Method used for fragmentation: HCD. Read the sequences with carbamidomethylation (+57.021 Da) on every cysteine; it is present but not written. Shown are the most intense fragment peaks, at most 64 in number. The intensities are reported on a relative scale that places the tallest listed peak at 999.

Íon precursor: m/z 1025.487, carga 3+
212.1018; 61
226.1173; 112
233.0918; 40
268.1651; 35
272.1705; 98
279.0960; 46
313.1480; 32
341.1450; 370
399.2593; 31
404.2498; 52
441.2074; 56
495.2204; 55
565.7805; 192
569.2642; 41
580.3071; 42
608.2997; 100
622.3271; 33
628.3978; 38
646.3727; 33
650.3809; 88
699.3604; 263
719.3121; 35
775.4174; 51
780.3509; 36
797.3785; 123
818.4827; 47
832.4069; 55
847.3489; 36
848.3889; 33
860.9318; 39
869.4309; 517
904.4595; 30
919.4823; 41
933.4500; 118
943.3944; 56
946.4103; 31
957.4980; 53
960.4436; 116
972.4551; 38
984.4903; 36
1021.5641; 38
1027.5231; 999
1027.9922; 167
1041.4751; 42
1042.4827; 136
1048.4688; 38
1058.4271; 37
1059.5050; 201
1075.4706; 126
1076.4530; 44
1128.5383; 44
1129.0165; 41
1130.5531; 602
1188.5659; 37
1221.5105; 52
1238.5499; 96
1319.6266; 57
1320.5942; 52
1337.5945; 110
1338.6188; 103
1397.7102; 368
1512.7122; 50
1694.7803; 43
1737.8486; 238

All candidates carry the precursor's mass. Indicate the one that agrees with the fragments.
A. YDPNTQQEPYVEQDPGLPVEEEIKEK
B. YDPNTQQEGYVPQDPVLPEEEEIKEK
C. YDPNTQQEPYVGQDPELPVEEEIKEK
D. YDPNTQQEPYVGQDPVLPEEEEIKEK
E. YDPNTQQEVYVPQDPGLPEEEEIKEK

E, peptide YDPNTQQEVYVPQDPGLPEEEEIKEK. Matched ions (b and y): 7 for A, 10 for B, 7 for C, 10 for D and 15 for E.

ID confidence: firm
Fragment matches:
| m/z | ion |
|---|---|
| 212.1018 | int. PN |
| 226.1173 | int. PQ |
| 268.1651 | int. PGL |
| 279.0960 | b2 |
| 313.1480 | int. PNT |
| 341.1450 | int. PQD |
| 404.2498 | y3 |
| 441.2074 | int. PNTQ |
| 495.2204 | int. PQDPG |
| 565.7805 | y9²⁺ |
| 569.2642 | int. PNTQQ |
| 608.2997 | int. PQDPGL |
| 622.3271 | y10²⁺ |
| 646.3727 | y5 |
| 699.3604 | y12²⁺ |
| 775.4174 | y6 |
| 847.3489 | b7 |
| 869.4309 | y15²⁺ |
| 904.4595 | y7 |
| 1058.4271 | b9-NH3 |
| 1075.4706 | b9 |
| 1130.5531 | y9 |
| 1221.5105 | b10-NH3 |
| 1337.5945 | b11 |
| 1397.7102 | y12 |
| 1737.8486 | y15 |